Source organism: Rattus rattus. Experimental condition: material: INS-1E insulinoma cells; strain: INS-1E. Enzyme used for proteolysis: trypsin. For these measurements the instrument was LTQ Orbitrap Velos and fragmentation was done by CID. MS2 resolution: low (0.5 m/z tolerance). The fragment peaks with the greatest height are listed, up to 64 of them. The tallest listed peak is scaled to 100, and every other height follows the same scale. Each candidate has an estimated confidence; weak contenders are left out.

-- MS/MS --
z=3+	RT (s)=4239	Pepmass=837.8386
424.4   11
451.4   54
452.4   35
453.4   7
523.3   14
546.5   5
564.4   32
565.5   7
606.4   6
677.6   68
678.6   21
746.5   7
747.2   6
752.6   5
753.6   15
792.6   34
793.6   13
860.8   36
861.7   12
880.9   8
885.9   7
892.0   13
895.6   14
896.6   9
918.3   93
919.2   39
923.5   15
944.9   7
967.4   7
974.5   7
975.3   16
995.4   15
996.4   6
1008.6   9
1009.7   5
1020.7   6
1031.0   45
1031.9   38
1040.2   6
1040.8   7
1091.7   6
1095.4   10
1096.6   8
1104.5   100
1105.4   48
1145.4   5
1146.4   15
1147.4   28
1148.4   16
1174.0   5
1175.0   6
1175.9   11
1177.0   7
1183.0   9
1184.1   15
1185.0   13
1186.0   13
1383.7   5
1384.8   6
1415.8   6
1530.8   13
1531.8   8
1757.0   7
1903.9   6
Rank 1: (+304.21)-FATEAAITILRIDDLIK(+304.21) (confidence 99%)
Modifications: an iTRAQ 8-plex tag on the N-terminus and an iTRAQ 8-plex tag on K17; Calculated monoisotopic mass: 2510.4933 Da; Precursor mass error: +0.3 ppm; Explained intensity: 47%; Residues whose order the peaks leave open: F1-A2, T8-R11, I12-D13
Fragment assignments: 424.4 (a1), 451.4 (y1), 523.3 (b2), 564.4 (y2), 565.5 (y2 iso1), 606.4 (b3-H2O), 677.6 (y3), 678.6 (y3 iso1), 746.5 (b11²⁺), 752.6 (y10²⁺), 753.6 (b4), 792.6 (y4), 793.6 (y4 iso1), 860.8 (b13²⁺), 895.6 (b6), 896.6 (b6 iso1), 918.3 (b14²⁺), 944.9 (y14²⁺), 995.4 (y15²⁺), 1008.6 (b7), 1009.7 (b7 iso1), 1020.7 (y6), 1031.0 (y16²⁺ or b16²⁺), 1091.7 (b8-H2O)